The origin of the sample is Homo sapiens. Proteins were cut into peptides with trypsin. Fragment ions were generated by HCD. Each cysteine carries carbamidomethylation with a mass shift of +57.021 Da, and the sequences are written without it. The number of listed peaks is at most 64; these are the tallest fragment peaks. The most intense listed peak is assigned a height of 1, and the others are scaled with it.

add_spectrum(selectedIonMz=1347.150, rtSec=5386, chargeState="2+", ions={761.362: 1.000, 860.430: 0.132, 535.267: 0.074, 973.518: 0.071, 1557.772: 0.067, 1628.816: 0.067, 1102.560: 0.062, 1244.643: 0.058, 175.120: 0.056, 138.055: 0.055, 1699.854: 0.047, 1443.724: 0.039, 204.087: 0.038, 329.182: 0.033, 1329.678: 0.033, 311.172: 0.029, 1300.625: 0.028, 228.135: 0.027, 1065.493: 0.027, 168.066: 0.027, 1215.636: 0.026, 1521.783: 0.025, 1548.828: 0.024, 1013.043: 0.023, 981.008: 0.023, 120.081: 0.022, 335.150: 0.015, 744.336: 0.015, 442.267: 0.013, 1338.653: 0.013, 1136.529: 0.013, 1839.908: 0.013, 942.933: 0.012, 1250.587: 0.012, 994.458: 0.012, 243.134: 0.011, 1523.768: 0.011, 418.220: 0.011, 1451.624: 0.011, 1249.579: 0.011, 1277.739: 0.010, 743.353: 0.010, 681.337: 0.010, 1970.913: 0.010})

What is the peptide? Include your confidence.
LTNLEEFM[Oxidation]AANNNLELVPESLCR, 99%

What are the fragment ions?
* 175.120 = y1
* 335.150 = y2
* 535.267 = y4
* 761.362 = y6
* 860.430 = y7
* 973.518 = y8
* 1102.560 = y9
* 1215.636 = y10
* 1329.678 = y11
* 1443.724 = y12
* 1557.772 = y13
* 1628.816 = y14
* 1699.854 = y15
* 329.182 = b3
* 442.267 = b4
* 994.458 = b8
* 1065.493 = b9
* 1136.529 = b10
* 1250.587 = b11
* 743.353 = y6-H2O
* 744.336 = y6-NH3
* 311.172 = b3-H2O
* 1300.625 = b12-CH4SO
* 1338.653 = prec-NH3++
* 228.135 = NL internal
* 243.134 = LE internal
* 120.081 = immonium F